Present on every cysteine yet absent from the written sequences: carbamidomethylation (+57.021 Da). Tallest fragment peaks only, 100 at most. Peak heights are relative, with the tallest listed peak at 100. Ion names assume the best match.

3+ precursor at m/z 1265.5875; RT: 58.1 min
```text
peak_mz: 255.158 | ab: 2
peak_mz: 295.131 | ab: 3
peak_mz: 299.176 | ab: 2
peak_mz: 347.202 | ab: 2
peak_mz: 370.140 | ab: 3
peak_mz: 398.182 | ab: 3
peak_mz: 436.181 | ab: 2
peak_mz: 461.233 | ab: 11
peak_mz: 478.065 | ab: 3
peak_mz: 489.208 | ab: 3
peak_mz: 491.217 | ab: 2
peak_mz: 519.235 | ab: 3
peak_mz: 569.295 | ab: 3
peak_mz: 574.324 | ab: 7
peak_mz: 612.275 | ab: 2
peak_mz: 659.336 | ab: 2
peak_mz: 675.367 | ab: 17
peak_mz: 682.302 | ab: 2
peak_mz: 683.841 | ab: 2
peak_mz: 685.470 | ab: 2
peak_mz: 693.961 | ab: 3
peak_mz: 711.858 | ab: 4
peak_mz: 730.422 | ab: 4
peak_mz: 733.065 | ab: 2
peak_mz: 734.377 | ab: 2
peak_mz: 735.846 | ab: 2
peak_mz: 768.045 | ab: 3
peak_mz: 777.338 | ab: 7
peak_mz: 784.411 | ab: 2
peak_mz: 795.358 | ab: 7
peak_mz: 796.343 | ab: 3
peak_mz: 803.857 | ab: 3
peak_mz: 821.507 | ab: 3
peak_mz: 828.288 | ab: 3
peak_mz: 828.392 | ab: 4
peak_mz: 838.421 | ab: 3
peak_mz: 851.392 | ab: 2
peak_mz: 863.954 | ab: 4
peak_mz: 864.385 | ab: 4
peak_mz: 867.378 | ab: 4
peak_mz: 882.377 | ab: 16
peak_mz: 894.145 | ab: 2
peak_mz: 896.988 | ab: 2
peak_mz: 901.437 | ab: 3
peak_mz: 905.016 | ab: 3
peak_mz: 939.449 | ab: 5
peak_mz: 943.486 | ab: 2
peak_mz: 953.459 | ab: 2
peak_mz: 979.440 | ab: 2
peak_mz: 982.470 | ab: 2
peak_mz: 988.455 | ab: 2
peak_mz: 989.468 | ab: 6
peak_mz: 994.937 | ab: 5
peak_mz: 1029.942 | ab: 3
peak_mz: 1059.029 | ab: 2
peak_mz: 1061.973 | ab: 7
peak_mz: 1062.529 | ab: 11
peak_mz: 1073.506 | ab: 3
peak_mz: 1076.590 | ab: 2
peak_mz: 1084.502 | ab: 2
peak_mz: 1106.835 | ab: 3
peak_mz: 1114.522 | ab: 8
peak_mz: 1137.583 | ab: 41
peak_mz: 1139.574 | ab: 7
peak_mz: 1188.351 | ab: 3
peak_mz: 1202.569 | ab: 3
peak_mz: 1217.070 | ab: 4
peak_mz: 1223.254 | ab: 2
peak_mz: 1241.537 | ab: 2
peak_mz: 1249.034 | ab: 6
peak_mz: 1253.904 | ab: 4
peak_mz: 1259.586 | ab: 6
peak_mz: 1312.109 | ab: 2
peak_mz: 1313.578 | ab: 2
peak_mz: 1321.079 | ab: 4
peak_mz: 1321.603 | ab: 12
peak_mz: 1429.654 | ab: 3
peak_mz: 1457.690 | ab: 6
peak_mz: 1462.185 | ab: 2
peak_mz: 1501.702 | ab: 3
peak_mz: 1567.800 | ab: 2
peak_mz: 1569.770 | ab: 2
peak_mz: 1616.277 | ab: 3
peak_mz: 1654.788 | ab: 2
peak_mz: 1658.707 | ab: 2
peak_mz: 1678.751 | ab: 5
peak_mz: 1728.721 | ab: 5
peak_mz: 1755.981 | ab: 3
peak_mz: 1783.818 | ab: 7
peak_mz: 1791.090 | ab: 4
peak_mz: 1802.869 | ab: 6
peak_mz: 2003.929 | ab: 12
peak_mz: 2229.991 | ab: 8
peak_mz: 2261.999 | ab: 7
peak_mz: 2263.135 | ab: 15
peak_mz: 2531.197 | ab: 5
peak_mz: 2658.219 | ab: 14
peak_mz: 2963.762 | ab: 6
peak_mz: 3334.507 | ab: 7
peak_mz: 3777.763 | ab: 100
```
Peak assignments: 461.23 is y4; 574.32 is y5 +L; 675.37 is y6 +T; 838.42 is y7 +Y; 1137.58 is y10 +PTT; 569.30 is y10++; 683.84 is y12++ +TQ; 1654.79 is y15 +SSN; 901.44 is y16++ +F; 2003.93 is y18 +TT; 1059.03 is y19++ +I; 795.36 is b8; 882.38 is b9 +S; 979.44 is b10 +P; 1678.75 is b15; 2658.22 is b24; 3334.51 is b30; 1783.82 is y16-H2O; 1616.28 is y28-NH3++; 777.34 is b8-H2O; 864.39 is b9-H2O; 1259.59 is prec-H2O+++; 436.18 is int. FSSN
What it could be:
* TGTSEATFSPNFQYFITTFSSNTQPTTYTLNEAK - probable
Modifications: none
Elemental formula: C170H248N40O59
Share of listed intensity explained: 32%
Cleavages seen: 13 of 33
Species: Flavobacterium johnsoniae
Order not shown by the fragments: T1-F8, N11-F15, S20-N22, T23-Q24, P25-T27, N31-K34

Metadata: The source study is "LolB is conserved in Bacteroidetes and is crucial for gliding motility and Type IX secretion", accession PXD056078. Source species: Flavobacterium johnsoniae. Digestion protease: trypsin. MS used: timsTOF Pro.